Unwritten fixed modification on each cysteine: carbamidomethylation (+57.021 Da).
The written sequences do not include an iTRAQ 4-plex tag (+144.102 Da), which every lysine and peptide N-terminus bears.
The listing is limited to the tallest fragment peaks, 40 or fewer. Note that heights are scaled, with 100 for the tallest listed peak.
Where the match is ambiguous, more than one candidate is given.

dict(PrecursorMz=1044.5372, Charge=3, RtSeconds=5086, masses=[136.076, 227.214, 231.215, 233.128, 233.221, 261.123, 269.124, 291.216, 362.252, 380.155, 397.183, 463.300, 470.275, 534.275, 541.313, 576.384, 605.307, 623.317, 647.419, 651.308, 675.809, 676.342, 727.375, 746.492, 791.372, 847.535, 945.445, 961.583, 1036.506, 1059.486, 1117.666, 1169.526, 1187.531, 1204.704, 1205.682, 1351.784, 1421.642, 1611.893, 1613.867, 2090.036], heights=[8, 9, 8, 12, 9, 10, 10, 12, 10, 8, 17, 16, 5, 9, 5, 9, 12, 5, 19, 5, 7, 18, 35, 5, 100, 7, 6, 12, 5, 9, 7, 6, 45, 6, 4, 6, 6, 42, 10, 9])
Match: M[Oxidation]LEAADPGNQYAVPYFSGVNTVAITAK (99%)
Precursor error: +0.3 ppm; Cleavages seen: 20 of 26; Precursor neutral mass: 3130.590 Da
Annotation: b6 (791.372) | b10 (1187.531) | y14 (1611.893) | b6-CH4SO (727.375) | y5 (647.419) | b5 (676.342) | internal-PGNQ (397.183) | y3 (463.300) | y8 (961.583) | internal-PY-CO (233.128) | y1 (291.216) | b4 (605.307) | internal-PGN (269.124) | internal-PY (261.123) | y2 (362.252) | b3 (534.275) | b9 (1059.486) | y4 (576.384) | Imm-Y (136.076) | y10 (1117.666) | y7 (847.535) | b10-H2O (1169.526) | y12 (1351.784) | b12 (1421.642) | y11 (1204.704) | b8 (945.445) | y6 (746.492) | b3-CH4SO (470.275) | b4-CH4SO (541.313)

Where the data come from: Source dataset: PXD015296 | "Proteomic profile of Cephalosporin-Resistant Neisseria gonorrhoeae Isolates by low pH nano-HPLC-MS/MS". The sample originates from Neisseria gonorrhoeae. Sample conditions: material: cells; medium: GC agar; time: 20 h growth; extract: whole-cell lysate, tryptic peptides; itraq channels: reference strain ATCC 49226 (114) and three cephalosporin-resistant clinical isolates (115, 116, 117). Protein digestion was performed with trypsin. Measurements were performed with Q Exactive as the instrument.